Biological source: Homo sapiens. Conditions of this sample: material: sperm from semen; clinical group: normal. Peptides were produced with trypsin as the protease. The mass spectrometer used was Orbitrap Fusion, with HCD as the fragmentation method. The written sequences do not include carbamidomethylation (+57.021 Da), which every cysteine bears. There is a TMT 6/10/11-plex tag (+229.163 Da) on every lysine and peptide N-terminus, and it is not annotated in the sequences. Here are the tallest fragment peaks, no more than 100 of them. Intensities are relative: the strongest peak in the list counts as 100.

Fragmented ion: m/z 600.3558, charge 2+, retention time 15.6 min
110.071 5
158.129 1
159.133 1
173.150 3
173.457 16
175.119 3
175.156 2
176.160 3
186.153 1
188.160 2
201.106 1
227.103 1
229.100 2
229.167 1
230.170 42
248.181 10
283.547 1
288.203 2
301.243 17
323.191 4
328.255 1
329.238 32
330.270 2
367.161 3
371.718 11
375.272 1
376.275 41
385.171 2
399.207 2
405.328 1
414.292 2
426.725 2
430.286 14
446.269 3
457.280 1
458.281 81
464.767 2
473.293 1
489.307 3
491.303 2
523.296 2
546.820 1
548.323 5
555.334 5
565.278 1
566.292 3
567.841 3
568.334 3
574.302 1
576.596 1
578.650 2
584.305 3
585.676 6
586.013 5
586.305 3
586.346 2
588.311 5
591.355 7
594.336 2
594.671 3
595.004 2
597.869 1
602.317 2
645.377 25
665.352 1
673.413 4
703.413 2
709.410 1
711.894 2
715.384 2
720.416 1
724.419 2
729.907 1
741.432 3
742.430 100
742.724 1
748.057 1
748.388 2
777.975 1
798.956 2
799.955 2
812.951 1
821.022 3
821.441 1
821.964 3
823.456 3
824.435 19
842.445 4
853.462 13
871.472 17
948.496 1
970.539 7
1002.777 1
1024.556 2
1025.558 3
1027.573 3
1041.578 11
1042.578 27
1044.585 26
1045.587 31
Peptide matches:
1. VEPPGDK (prob. 0.99)
Mods: only the fixed ones
Chemical formula: C48[13C]8H92N10[15N]2O16
Theoretical neutral mass: 1198.6963 Da
Error: +0.6 ppm
Share of listed intensity explained: 61%
Cleavages seen: 6 of 6
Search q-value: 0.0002
Source protein: Ciliary microtubule associated protein 1A (CIMAP1A, Q96PU9)
Position in protein: 206-212
Precursor neutral mass: 1198.697 Da
Fragment matches: int EP = 227.103, whole tag = 230.170, a1+ = 301.243, y4++ = 323.191, b1+ = 329.238, int PPGD = 367.161, y5++ = 371.718, y1+ = 376.275, a2+ = 430.286, b2+ = 458.281, y2-H2O+ = 473.293, y2+ = 491.303, y3+ = 548.323, b3+ = 555.334, precursor-H2O++ = 591.355, y4+ = 645.377, b5+ = 709.410, y5-H2O+ = 724.419, y5+ = 742.430, b6+ = 824.435, y6-H2O+ = 853.462, y6+ = 871.472